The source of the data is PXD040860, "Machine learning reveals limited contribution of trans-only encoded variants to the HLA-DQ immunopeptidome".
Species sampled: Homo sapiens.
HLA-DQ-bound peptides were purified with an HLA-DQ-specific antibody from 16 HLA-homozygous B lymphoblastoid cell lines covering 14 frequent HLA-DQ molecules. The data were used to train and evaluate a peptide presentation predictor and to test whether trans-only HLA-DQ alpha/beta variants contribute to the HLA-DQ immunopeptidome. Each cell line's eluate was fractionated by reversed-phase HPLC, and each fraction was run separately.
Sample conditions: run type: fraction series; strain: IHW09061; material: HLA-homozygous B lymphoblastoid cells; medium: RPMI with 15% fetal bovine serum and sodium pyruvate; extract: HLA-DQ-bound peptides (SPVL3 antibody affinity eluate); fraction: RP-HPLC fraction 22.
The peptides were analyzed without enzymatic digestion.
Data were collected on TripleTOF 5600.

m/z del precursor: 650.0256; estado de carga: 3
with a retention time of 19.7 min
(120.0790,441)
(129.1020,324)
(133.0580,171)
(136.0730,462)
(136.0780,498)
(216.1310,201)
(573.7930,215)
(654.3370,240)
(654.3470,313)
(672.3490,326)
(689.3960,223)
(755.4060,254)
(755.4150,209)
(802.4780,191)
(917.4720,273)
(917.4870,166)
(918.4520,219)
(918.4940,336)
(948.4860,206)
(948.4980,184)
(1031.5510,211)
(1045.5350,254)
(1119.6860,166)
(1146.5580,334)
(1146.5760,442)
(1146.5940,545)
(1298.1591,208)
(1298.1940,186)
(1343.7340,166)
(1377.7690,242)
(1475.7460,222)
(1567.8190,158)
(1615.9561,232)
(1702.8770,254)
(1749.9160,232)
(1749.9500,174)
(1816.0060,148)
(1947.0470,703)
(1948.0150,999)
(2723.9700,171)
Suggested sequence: TPAVRTEYLDIESKVIN (99%)
Precursor error: +12.1 ppm
Bond coverage: 9 of 16
From protein: Adhesion G protein-coupled receptor E1 (ADGRE1, Q14246)
Position in protein: 425-441
Observed mass: 1947.055 Da
Interpreted peaks:
ion	m/z
y(1)	133.0580
Y immonium	136.0780
b(10)^2+	573.7930
y(6)-NH3	672.3490
y(6)	689.3960
b(7)	755.4060
y(7)	802.4780
y(8)	917.4870
b(8)	918.4520
b(9)	1031.5510
b(10)	1146.5760
b(13)	1475.7460
b(15)	1702.8770
y(15)	1749.9500
b(16)	1816.0060
p	1948.0150